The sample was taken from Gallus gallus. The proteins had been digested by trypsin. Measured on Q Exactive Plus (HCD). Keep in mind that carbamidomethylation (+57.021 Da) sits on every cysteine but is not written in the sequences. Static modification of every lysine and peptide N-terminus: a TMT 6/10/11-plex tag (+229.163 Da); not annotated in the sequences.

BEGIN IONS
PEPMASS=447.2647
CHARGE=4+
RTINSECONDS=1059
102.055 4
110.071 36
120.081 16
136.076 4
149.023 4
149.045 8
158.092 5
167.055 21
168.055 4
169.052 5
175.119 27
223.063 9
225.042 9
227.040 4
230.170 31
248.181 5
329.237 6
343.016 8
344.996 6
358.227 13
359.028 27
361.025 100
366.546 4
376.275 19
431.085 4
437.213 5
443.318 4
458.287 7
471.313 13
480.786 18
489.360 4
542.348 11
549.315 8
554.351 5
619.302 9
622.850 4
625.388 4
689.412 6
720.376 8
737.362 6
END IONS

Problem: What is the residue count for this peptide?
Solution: It has 11 residues.

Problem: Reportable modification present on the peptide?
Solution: The answer is no.

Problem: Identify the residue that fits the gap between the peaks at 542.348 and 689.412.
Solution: Delta = 147.064; match: phenylalanine (F) (residue mass 147.068).

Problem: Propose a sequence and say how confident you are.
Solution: QIAFHAELDRK
Conf.: almost certain

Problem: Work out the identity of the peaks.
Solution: 102.055 [E immonium], 110.071 [H immonium], 120.081 [F immonium], 230.170 [whole tag], 358.227 [b1], 366.546 [y7+++], 376.275 [y1], 443.318 [a2], 471.313 [b2], 480.786 [y6++], 542.348 [b3], 549.315 [y7++], 622.850 [y8++], 689.412 [b4]

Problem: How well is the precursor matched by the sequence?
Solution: From the calculated m/z, 447.2649, an error of -0.3 ppm follows.

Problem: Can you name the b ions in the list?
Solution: b1, b2, b3 and b4.